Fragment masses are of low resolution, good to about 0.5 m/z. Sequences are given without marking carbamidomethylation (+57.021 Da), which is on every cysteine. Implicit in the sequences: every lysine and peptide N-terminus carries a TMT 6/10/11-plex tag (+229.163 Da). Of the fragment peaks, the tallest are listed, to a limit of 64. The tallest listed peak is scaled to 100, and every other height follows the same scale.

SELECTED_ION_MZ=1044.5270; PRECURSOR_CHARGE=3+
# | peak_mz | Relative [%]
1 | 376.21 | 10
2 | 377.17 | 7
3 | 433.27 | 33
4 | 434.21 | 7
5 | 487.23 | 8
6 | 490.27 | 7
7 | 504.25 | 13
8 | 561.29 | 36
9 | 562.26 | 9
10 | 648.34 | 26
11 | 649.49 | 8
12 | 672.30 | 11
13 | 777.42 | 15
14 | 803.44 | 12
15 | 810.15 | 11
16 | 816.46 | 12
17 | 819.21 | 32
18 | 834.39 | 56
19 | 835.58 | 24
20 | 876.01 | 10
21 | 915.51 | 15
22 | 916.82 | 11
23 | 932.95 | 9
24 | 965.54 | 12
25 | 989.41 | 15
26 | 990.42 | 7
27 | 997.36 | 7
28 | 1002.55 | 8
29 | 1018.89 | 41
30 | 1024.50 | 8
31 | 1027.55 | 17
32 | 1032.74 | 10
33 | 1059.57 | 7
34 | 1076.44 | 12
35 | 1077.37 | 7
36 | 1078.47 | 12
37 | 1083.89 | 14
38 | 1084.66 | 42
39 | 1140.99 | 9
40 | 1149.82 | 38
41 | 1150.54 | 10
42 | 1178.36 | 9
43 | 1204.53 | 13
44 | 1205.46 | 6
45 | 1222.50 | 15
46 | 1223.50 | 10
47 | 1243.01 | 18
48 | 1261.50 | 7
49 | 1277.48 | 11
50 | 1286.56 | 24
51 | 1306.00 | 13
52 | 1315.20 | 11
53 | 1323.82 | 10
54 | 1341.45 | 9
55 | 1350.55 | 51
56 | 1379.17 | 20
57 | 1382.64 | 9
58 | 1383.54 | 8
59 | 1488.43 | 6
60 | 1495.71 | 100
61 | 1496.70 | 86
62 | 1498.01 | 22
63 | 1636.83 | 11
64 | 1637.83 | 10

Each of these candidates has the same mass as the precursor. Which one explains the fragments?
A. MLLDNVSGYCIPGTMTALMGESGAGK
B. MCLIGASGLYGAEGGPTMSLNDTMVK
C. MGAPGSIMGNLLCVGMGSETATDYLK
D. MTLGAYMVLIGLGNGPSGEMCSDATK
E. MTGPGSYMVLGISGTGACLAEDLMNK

A, which is MLLDNVSGYCIPGTMTALMGESGAGK.

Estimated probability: 0.99
Peak annotations: 376.21 y1; 433.27 y2; 504.25 y3; 561.29 y4; 648.34 y5; 777.42 y6; 834.39 y7; 965.54 y8; 1078.47 y9; 1636.83 y15; 819.21 y15(2+); 915.51 b6; 1002.55 b7; 1059.57 b8; 1222.50 b9; 1382.64 b10; 1495.71 b11; 1027.55 b17(2+); 1083.89 b18(2+); 1149.82 b19(2+); 1178.36 b20(2+); 1243.01 b21(2+); 1286.56 b22(2+); 1350.55 b24(2+); 487.23 y3-17; 1204.53 b9-18; 434.21 y2 13C; 562.26 y4 13C; 649.49 y5 13C; 835.58 y7 13C; 1205.46 b9-18 13C; 1223.50 b9 13C; 1383.54 b10 13C; 1496.70 b11 13C; 1637.83 y15 13C